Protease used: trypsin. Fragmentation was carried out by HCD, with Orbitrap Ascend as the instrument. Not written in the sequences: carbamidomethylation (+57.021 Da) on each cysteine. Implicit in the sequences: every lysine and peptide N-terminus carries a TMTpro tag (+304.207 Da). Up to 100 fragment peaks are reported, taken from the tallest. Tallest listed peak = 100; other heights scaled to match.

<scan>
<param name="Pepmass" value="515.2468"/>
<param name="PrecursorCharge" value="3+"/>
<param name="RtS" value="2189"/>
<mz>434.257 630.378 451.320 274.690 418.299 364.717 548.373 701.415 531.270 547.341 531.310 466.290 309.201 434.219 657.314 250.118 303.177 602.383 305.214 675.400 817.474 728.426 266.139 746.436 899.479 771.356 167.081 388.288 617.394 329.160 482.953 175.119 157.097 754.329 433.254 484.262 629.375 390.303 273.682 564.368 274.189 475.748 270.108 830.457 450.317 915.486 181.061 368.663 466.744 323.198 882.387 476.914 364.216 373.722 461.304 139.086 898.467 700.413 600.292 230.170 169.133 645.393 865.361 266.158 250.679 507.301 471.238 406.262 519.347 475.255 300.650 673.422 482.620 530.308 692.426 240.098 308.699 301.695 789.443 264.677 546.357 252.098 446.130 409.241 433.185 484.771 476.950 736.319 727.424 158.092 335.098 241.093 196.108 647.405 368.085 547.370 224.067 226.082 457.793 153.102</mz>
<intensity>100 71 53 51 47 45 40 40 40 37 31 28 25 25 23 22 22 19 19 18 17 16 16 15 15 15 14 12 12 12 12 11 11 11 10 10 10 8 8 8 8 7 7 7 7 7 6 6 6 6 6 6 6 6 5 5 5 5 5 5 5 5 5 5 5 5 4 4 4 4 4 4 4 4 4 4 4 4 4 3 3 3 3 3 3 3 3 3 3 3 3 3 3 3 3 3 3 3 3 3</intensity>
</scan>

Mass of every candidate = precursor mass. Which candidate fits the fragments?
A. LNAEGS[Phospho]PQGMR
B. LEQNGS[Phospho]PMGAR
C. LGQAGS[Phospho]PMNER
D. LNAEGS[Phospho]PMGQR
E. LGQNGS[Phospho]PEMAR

Option B. Matches among the b and y ions: 3 for A, 9 for B, 2 for C, 4 for D and 2 for E.

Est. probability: 99%
Fragment annotation:
418.30,b1
531.27,y5
547.34,b2
434.22,y4
657.31,y7-98
303.18,y3
305.21,cleaved tag
675.40,b3
266.14,y5(2+)
771.36,y8-98
329.16,y7-98(2+)
175.12,y1
390.30,a1
915.49,b6-98
600.29,y6-98
519.35,a2
300.65,y6-98(2+)
789.44,b4
158.09,y1-17
647.41,a3